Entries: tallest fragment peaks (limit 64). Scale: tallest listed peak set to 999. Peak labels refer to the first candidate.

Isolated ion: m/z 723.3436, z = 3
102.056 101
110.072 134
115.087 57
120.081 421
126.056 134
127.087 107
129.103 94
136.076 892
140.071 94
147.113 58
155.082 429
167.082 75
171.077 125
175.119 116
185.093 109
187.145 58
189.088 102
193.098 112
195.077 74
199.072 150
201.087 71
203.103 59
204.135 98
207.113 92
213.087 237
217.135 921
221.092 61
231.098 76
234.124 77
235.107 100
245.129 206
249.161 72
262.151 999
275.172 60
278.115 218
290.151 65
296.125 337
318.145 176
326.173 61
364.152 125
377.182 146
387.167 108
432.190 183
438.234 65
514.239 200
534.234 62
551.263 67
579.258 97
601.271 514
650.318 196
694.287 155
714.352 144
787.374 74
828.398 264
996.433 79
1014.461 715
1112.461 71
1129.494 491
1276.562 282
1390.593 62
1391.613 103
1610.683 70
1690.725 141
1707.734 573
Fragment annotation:
y1 147.113
y2 204.135
y3 275.172
y4 438.234
y6 650.318
y7 787.374
b2 231.098
y1-H2O 129.103
b2-H2O 213.087
b3-H2O 326.173
a1 102.056
a2 203.103
internal YAE 364.152
immonium H 110.072
immonium F 120.081
immonium Y 136.076
Top hit: ETIYAEYIFNHHPDYAGK (highly likely, 90%)
Monoisotopic mass: 2167.0011 Da
Backbone bonds with an ion: 7 of 17
Source protein: Arginine deiminase (arcA, A0AA87TEY8)
Precursor neutral mass: 2167.009 Da
Further peaks fit a co-eluting peptide: ESPFPGYNFDGENLSHDSR [z=3] - y1 175.119, y2 262.151, y3 377.182, y4 514.239, y5 601.271, y6 714.352, y7 828.398, y9 1014.461, y10 1129.494, y11 1276.562, y12 1390.593, y14 1610.683, y15 1707.734

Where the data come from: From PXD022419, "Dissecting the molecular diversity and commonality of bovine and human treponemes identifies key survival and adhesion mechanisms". The sample: material: cell pellet. The digest was prepared with trypsin. Acquired on Q Exactive.